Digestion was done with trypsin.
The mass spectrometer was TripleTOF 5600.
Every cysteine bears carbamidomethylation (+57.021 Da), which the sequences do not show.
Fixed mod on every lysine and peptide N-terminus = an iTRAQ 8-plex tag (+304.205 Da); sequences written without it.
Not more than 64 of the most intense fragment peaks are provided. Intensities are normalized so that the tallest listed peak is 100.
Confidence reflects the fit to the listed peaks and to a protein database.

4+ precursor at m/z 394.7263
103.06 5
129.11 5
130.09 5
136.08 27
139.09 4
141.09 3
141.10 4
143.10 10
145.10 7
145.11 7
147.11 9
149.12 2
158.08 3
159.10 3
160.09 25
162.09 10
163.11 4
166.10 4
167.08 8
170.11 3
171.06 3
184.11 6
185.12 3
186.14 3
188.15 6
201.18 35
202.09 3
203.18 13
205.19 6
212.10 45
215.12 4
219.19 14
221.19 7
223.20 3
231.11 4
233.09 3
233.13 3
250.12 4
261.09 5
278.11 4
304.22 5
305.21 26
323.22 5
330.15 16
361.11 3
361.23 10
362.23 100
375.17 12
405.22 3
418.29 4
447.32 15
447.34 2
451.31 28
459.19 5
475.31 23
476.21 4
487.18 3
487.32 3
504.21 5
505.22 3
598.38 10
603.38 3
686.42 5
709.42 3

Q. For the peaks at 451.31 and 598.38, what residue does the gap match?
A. Spacing 147.07 -> phenylalanine (F), residue mass 147.07.

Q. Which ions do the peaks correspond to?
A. 451.31 is y1 +K; 598.38 is y2 +F; 362.23 is b1 +G; 475.31 is b2 +I; 709.42 is y3-H2O; 447.32 is a2; 136.08 is immonium Y; 305.21 is cleaved tag

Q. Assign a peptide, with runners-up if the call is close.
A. GIPNYEFK, high

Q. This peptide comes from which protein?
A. Ubiquitin recognition factor in ER-associated degradation protein 1 (Ufd1, P70362), residues 257 to 264.

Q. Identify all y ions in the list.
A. y1 and y2.

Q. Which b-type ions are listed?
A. b1 and b2.